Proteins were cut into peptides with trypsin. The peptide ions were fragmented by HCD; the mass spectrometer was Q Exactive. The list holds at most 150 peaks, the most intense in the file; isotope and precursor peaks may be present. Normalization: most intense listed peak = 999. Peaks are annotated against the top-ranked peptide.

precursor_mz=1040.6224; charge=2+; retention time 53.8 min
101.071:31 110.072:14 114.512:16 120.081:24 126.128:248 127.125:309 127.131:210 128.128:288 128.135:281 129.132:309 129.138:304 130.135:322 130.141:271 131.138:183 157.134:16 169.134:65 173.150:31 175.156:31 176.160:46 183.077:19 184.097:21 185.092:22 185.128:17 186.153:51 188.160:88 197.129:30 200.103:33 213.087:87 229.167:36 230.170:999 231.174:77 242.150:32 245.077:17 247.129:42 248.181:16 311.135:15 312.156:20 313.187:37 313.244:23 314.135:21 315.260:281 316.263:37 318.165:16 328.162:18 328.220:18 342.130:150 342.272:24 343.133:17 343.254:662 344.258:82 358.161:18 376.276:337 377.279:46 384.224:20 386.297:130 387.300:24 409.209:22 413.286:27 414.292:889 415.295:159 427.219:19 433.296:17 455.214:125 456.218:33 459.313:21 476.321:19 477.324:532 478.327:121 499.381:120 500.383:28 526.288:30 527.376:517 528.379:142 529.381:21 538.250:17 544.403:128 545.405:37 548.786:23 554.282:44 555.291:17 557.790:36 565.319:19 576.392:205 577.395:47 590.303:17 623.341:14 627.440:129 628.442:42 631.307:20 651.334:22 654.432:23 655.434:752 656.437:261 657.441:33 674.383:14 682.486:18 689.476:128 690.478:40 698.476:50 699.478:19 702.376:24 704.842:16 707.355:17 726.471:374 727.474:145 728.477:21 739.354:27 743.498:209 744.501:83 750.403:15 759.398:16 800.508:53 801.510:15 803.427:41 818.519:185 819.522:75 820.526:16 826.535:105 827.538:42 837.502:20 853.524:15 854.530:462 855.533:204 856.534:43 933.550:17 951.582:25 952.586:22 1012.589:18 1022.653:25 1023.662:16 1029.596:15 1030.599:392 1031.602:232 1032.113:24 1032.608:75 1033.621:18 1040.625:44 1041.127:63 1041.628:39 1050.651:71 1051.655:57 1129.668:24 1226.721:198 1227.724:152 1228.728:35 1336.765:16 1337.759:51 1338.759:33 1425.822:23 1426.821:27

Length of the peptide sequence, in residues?
15 amino acid residues.

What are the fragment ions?
y1 +K(+229.16) = 376.28, y2 +T = 477.32, y3 +V = 576.39, y4 +L = 689.48, y5 +E = 818.52, y6 +D = 933.55, y7 +P = 1030.60, y8 +V = 1129.67, y9 +P = 1226.72, y11 +AQ = 1425.82, b1 +(+229.16)-L = 343.25, b2 +A = 414.29, b3 +L = 527.38, b4 +Q = 655.43, b5 +A = 726.47, b6 +Q = 854.53, b7 +P = 951.58, b8 +V = 1050.65, y2-H2O = 459.31, y5-H2O = 800.51, y7-H2O = 1012.59, y10-H2O = 1336.77, y10-NH3 = 1337.76, b6-NH3 = 837.50, a1 = 315.26, a2 = 386.30, a3 = 499.38, a4 = 627.44, a5 = 698.48, a6 = 826.54, a8 = 1022.65, p^2 = 1040.63, internal AL-CO = 157.13, internal PV-CO = 169.13, internal PD-CO = 185.09, internal AL = 185.13, internal PV = 197.13, internal QA = 200.10, internal PD = 213.09, internal LQ = 242.15, internal DE = 245.08, internal VPD = 312.16, internal ALQ = 313.19, internal QAQ = 328.16, internal PDE = 342.13, internal DEL = 358.16, internal ALQA = 384.22, internal PVPD = 409.21, internal PDEL = 455.21, internal PVPDE = 538.25, internal PDELV = 554.28, internal PVPDEL = 651.33, Imm-Q = 101.07, intact tag = 230.17, reporter = 126.13, reporter = 127.13, reporter = 127.13, reporter = 128.13, reporter = 128.14, reporter = 129.13, reporter = 129.14, reporter = 130.14, reporter = 130.14, reporter = 131.14, intact tag isotope = 231.17, a1 isotope = 316.26, internal PDE isotope = 343.13, b1 isotope = 344.26, y1 isotope = 377.28, a2 isotope = 387.30, b2 isotope = 415.30, internal PDEL isotope = 456.22, y2 isotope = 478.33, a3 isotope = 500.38, b3 isotope = 528.38, b3 2nd isotope = 529.38, internal PDELV isotope = 555.29, y3 isotope = 577.40, a4 isotope = 628.44, b4 isotope = 656.44, b4 2nd isotope = 657.44, y4 isotope = 690.48, a5 isotope = 699.48, b5 isotope = 727.47, b5 2nd isotope = 728.48, y5-H2O isotope = 801.51, y5 isotope = 819.52, y5 2nd isotope = 820.53, a6 isotope = 827.54, b6 isotope = 855.53, b6 2nd isotope = 856.53, b7 isotope = 952.59, a8 isotope = 1023.66, y7 isotope = 1031.60, y7 2nd isotope = 1032.61, p^2 isotope = 1041.13, p^2 2nd isotope = 1041.63, b8 isotope = 1051.66, y9 isotope = 1227.72, y9 2nd isotope = 1228.73, y10-NH3 isotope = 1338.76, y11 isotope = 1426.82

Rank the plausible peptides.
(+229.16)-LALQAQPVPDELVTK(+229.16) [0.99]

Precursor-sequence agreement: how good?
Against the calculated m/z of 1040.6245, the error is -2.1 ppm.